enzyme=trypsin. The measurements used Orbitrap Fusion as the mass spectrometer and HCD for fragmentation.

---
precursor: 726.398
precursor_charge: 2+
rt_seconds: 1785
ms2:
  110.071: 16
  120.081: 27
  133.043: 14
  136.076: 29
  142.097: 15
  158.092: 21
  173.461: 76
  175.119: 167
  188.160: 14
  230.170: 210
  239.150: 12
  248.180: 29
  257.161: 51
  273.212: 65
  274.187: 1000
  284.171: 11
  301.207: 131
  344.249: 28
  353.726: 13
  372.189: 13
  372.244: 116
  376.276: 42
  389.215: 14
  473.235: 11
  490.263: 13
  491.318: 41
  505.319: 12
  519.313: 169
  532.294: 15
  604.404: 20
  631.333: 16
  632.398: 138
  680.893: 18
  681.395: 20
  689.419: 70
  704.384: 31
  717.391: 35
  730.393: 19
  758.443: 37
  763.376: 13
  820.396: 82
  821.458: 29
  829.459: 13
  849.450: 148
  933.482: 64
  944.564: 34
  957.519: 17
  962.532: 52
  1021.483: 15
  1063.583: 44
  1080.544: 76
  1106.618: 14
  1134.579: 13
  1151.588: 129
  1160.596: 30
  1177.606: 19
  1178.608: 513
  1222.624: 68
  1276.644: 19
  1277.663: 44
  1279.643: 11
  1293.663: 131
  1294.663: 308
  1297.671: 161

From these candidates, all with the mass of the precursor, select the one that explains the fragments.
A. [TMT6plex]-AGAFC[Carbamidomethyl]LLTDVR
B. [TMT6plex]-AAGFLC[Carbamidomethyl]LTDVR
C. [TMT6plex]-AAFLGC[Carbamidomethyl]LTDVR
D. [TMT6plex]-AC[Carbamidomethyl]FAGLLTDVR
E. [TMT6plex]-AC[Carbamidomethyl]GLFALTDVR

Candidate C.

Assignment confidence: 99%
Peak identities: 175.119 -> y_1, 274.187 -> y_2, 389.215 -> y_3, 490.263 -> y_4, 763.376 -> y_6, 820.396 -> y_7, 933.482 -> y_8, 1080.544 -> y_9, 1151.588 -> y_10, 301.207 -> b_1, 372.244 -> b_2, 519.313 -> b_3, 632.398 -> b_4, 689.419 -> b_5, 849.450 -> b_6, 962.532 -> b_7, 1063.583 -> b_8, 1178.608 -> b_9, 158.092 -> y_1-NH3, 257.161 -> y_2-NH3, 372.189 -> y_3-NH3, 473.235 -> y_4-NH3, 1160.596 -> b_9-H2O, 273.212 -> a_1, 344.249 -> a_2, 491.318 -> a_3, 604.404 -> a_4, 821.458 -> a_6, 717.391 -> p-H2O++, 120.081 -> imm(F), 133.043 -> imm(C(cam)), 230.170 -> tag ion